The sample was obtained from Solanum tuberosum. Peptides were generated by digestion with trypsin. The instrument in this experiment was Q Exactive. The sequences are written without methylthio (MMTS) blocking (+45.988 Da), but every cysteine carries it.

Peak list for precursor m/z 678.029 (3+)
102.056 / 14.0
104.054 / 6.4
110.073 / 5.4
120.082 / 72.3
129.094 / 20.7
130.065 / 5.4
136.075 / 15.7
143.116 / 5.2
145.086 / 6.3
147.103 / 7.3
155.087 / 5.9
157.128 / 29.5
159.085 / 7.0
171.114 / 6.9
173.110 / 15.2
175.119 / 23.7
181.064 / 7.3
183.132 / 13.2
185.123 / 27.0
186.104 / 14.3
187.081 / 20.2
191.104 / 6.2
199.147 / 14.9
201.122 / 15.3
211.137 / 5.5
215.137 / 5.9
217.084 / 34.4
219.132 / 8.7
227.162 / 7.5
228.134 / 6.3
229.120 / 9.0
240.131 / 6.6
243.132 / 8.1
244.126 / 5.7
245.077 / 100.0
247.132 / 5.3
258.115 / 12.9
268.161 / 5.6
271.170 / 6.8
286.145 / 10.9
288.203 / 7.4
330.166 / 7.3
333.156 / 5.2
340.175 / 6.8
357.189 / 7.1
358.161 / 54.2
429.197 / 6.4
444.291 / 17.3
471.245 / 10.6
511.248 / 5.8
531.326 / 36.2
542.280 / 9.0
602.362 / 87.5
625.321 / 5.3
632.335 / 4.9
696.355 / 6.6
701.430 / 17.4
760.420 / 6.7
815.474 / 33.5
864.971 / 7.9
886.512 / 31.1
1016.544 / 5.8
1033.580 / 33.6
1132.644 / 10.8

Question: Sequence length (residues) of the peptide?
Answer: Peptide length = 20 residues.

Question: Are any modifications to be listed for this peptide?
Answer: Negative.

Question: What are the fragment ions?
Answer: 175.119 (y(1)) | 288.203 (y(2)) | 444.291 (y(4)) | 531.326 (y(5)) | 602.362 (y(6)) | 701.430 (y(7)) | 815.474 (y(8)) | 886.512 (y(9)) | 1033.580 (y(10)) | 1132.644 (y(11)) | 245.077 (b(2)) | 358.161 (b(3)) | 471.245 (b(4)) | 542.280 (b(5)) | 1016.544 (y(10)-NH3) | 625.321 (b(6)-H2O) | 696.355 (b(7)-H2O) | 217.084 (a(2)) | 330.166 (a(3)) | 143.116 (int(VA-CO)) | 171.114 (int(VA)) | 201.122 (int(EV-CO)) | 229.120 (int(EV)) | 243.132 (int(EL)) | 333.156 (int(FAN)) | 102.056 (imm E) | 120.082 (imm F)

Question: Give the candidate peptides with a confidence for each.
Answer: DELLATAGEVFANVASGVLR (high, 99%)